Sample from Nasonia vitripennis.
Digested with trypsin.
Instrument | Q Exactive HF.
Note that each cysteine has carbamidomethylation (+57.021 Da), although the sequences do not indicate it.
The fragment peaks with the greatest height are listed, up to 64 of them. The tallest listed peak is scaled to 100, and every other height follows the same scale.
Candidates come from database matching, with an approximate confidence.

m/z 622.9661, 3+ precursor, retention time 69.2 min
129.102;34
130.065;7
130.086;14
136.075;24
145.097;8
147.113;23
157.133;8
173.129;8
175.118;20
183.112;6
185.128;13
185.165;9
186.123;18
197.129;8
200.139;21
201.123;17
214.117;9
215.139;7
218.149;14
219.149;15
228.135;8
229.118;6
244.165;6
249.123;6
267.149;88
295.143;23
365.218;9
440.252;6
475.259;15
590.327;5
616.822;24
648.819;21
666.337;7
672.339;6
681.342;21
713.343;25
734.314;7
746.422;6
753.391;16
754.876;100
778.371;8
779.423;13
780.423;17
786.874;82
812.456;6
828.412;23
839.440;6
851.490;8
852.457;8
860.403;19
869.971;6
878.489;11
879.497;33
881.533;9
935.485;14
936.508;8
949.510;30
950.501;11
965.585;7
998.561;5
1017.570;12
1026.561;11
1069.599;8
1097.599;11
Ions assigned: y1 +R = 175.118 | y7 = 839.440 | y11++ = 648.819 | y12++ +E = 713.343 | y13++ +F = 786.874 | y14++ +F = 860.403 | b2 +FF = 295.143 | y11-CH4SO++ = 616.822 | y12-CH4SO++ = 681.342 | y13-CH4SO++ = 754.876 | y14-CH4SO++ = 828.412 | a2 = 267.149 | immonium Y = 136.075
Match: FFFEGREDAM[+15.9949]GYIIR
Probability correct: 90%
Calculated mass: 1865.8771 Da; Share of listed intensity explained: 45%; Cleavages seen: 6 of 14; Protein's organism: Nasonia vitripennis; Measured neutral mass: 1865.876 Da; Residues whose order the peaks leave open: G5-D8, A9-I14